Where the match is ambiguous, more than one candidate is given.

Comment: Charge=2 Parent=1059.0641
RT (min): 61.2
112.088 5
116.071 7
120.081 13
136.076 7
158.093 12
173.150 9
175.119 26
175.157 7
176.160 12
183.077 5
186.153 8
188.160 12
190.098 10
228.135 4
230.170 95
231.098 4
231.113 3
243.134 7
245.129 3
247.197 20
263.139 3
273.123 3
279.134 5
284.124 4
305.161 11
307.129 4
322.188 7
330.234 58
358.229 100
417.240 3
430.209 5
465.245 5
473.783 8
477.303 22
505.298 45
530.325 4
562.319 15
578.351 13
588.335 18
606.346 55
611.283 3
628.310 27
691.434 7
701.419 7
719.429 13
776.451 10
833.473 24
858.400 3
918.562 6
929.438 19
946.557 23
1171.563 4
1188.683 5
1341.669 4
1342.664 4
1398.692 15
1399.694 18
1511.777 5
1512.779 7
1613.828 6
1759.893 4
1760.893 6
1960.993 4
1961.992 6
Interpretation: [TMT6plex]-QFTIGGLLEATEYE[Methyl]FR
Estimated confidence: 90%
Modifications: a TMT 6/10/11-plex tag on the N-terminus and methylation on E14
Formula: C95[13C]4H150N21[15N]O29
Theoretical neutral mass: 2116.1044 Da
Error: +4.4 ppm
Bond coverage: 13 of 15
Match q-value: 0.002
Explained peaks:
112.088 5 R-NH3 immonium
116.071 7 none
120.081 13 F immonium
136.076 7 Y immonium
158.093 12 y1-NH3
173.150 9 none
175.119 26 y1
175.157 7 none
176.160 12 none
183.077 5 none
186.153 8 none
188.160 12 none
190.098 10 none
228.135 4 internal IGG
230.170 95 intact tag
231.098 4 internal TE
231.113 3 none
243.134 7 internal LE
245.129 3 none
247.197 20 none
263.139 3 none
273.123 3 none
279.134 5 internal YE[Methyl]-CO
284.124 4 none
305.161 11 y2-NH3
307.129 4 internal YE[Methyl]
322.188 7 y2
330.234 58 a1
358.229 100 b1
417.240 3 none
430.209 5 none
465.245 5 y3
473.783 8 none
477.303 22 a2
505.298 45 b2
530.325 4 none
562.319 15 none
578.351 13 a3
588.335 18 b3-H2O
606.346 55 b3
611.283 3 y4-NH3
628.310 27 y4
691.434 7 a4
701.419 7 b4-H2O
719.429 13 b4
776.451 10 b5
833.473 24 b6
858.400 3 y6
918.562 6 a7
929.438 19 y7
946.557 23 b7
1171.563 4 y9
1188.683 5 b9
1341.669 4 y11
1342.664 4 y11 M+1
1398.692 15 y12
1399.694 18 y12 M+1
1511.777 5 y13
1512.779 7 y13 M+1
1613.828 6 none
1759.893 4 y15
1760.893 6 y15 M+1
1960.993 4 none
1961.992 6 none

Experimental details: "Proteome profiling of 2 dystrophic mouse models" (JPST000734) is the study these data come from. Origin (species): Mus musculus. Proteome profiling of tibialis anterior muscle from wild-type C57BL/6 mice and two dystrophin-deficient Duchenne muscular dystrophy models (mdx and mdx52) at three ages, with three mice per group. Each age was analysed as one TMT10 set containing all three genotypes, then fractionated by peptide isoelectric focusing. The sample: strain: C57BL/6 background; material: tibialis anterior muscle; health: mixed: healthy and Duchenne muscular dystrophy models; time: 16 weeks of age; multiplexed genotypes: wild type, mdx, mdx52 (3 mice each); fraction: IEF fraction 55. Digestion enzyme: trypsin. Instrument: Q Exactive, HCD.